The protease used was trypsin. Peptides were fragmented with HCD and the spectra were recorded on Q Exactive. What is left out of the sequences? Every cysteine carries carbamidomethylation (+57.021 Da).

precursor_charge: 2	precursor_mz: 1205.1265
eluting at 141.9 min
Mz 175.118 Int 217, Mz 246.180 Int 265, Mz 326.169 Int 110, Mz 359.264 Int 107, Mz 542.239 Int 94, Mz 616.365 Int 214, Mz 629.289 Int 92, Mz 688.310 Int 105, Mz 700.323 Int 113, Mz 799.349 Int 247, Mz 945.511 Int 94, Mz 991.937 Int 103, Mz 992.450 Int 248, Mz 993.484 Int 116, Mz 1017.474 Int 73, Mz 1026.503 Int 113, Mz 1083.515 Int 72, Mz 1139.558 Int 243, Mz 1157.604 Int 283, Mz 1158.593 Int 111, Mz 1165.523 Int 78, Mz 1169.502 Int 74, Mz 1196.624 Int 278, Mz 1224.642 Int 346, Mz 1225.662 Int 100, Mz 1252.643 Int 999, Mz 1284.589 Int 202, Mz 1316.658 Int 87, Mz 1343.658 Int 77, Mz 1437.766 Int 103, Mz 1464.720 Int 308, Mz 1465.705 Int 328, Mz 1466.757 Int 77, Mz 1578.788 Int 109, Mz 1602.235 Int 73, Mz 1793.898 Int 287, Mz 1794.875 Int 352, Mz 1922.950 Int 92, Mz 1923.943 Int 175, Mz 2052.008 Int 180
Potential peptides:
1. MRLTQGAFSFLPDLTDEQIVK, probability 0.90
Modifications: none | Elemental formula: C108H173N27O33S | Mass error: -1.1 ppm | Bonds covered: 7 of 20 | Order taken from the database: M1-F10, P12-D13, L14-D16, V20-K21
Interpreted peaks:
246.180: y2
359.264: y3
616.365: y5
945.511: y8
1157.604: y10
1139.558: b10
1252.643: b11
1464.720: b13
1793.898: b16
1922.950: b17
1017.474: b18-NH3++
1196.624: p-NH3++
326.169: int(LPD)
1923.943: b17 iso1